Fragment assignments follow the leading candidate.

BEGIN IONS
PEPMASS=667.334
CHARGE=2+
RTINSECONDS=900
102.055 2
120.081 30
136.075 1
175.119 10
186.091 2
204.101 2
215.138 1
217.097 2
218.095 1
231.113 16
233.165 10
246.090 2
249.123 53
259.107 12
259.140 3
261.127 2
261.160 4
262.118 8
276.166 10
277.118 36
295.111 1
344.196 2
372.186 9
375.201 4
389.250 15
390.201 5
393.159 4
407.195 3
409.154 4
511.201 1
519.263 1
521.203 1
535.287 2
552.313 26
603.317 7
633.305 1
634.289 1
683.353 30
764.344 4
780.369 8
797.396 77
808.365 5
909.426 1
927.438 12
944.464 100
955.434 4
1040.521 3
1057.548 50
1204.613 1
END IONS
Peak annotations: [(102.055, "a1"), (120.081, "Imm-F"), (136.075, "Imm-Y"), (175.119, "y1"), (215.138, "int. LT"), (218.095, "int. NM-28"), (233.165, "int. FL-28"), (246.090, "int. NM"), (249.123, "a2"), (259.107, "b2-18"), (259.140, "y2-17"), (261.160, "int. FL"), (262.118, "int. FN"), (276.166, "y2"), (277.118, "b2"), (295.111, "int. MY"), (375.201, "int. LFN"), (389.250, "y3"), (390.201, "b3"), (393.159, "int. FNM"), (409.154, "int. NMY"), (519.263, "b4-18"), (535.287, "y4-17"), (552.313, "y4"), (633.305, "b5-18"), (634.289, "b5-17"), (683.353, "y5"), (764.344, "b6-18"), (780.369, "y6-17"), (797.396, "y6"), (927.438, "y7-17"), (944.464, "y7"), (1040.521, "y8-17"), (1057.548, "y8"), (1204.613, "y9")]
Match: EFLFNMYLTR (very high)
Modified residues: none
Molecular formula: C63H92N14O16S
Share of listed intensity explained: 90%
Measured neutral mass: 1332.653 Da
Order taken from the database: none

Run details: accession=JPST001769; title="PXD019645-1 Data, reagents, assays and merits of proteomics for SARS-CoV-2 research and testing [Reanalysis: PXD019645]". Protease: trypsin. The instrument was Orbitrap Fusion Lumos.